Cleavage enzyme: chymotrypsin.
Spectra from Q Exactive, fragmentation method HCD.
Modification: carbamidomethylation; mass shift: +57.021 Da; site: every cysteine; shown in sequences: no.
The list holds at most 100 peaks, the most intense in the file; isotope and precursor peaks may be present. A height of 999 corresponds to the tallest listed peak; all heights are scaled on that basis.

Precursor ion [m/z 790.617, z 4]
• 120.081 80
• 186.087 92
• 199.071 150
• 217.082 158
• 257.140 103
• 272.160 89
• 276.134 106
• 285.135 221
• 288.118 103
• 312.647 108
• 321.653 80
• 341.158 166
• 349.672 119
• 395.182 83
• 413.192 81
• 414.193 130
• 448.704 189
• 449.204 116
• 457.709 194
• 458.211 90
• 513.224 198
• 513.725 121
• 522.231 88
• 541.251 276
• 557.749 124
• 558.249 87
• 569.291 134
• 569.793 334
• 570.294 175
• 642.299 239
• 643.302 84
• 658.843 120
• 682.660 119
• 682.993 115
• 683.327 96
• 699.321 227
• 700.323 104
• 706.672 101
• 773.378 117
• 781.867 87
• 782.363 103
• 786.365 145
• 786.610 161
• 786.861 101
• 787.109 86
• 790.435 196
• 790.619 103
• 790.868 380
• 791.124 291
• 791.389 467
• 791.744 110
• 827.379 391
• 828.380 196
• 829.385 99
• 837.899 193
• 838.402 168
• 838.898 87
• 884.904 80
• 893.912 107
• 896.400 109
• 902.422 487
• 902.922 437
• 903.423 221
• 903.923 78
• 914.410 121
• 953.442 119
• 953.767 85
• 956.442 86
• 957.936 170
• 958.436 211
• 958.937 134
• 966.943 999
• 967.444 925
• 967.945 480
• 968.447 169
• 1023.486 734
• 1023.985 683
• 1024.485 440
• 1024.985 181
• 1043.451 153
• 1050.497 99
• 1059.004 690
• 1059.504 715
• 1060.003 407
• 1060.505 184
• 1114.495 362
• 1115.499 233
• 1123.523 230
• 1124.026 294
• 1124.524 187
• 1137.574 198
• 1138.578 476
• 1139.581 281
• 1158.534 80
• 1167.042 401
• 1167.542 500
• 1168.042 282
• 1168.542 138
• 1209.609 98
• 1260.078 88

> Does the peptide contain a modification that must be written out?
No, none.

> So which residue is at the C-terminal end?
That is phenylalanine (F).

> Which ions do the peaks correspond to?
y11(2+) at 658.84, y13(2+) +ND at 773.38, y14(2+) +E at 837.90, y15(2+) +E at 902.42, y16(2+) +E at 966.94, y17(2+) +L at 1023.49, y17(3+) at 682.66, y18(2+) +A at 1059.00, y19(2+) +E at 1123.52, y20(2+) +S at 1167.04, b2 +HF at 285.14, b3 +Q at 413.19, b4 +Q at 541.25, b5 +T at 642.30, b5(2+) at 321.65, b6 +G at 699.32, b7 +Q at 827.38, b7(2+) at 414.19, b8 +S at 914.41, b8(2+) at 457.71, b9 +E at 1043.45, b9(2+) at 522.23, b10 +A at 1114.50, b10(2+) at 557.75, y2-H2O at 276.13, y15-NH3(2+) at 893.91, y16-H2O(2+) at 957.94, y18-NH3(2+) at 1050.50, b3-H2O at 395.18, b5-H2O(2+) at 312.65, b6-H2O(2+) at 341.16, b8-H2O at 896.40, b8-H2O(2+) at 448.70, b9-H2O(2+) at 513.22, a2 at 257.14, p-NH3(4+) at 786.37, p(4+) at 790.62, GQ internal at 186.09, SE-H2O internal at 199.07, SE internal at 217.08, SEA internal at 288.12, imm. F at 120.08, b8-H2O(2+) 13C at 449.20, b8(2+) 13C at 458.21, b9-H2O(2+) 13C at 513.73, b10(2+) 13C at 558.25, b5 13C at 643.30, y17(3+) 13C at 682.99, y17(3+) 13C2 at 683.33, b6 13C at 700.32, p-NH3(4+) 13C at 786.61, p-NH3(4+) 13C2 at 786.86, p-NH3(4+) 13C3 at 787.11, b7 13C at 828.38, b7 13C2 at 829.39, y14(2+) 13C at 838.40, y14(2+) 13C2 at 838.90, y15(2+) 13C at 902.92, y15(2+) 13C2 at 903.42, y15(2+) 13C3 at 903.92, y16-H2O(2+) 13C at 958.44, y16-H2O(2+) 13C2 at 958.94, y16(2+) 13C at 967.44, y16(2+) 13C2 at 967.95, y16(2+) 13C3 at 968.45, y17(2+) 13C at 1023.99, y17(2+) 13C2 at 1024.49, y17(2+) 13C3 at 1024.99, y18(2+) 13C at 1059.50, y18(2+) 13C2 at 1060.00, y18(2+) 13C3 at 1060.51, b10 13C at 1115.50, y19(2+) 13C at 1124.03, y19(2+) 13C2 at 1124.52, y20(2+) 13C at 1167.54, y20(2+) 13C2 at 1168.04, y20(2+) 13C3 at 1168.54

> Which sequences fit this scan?
HFQQTGQSEALEEENDETSRRKAGHQF [99%]

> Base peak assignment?
At m/z 966.943: y16(2+), corresponding to the last 16 residues (EEENDETSRRKAGHQF), charge 2+.

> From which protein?
Small ribosomal subunit protein mS39 (PTCD3, Q96EY7), residues 208 to 234.

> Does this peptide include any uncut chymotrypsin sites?
The peptide has 2, after F2 and L11.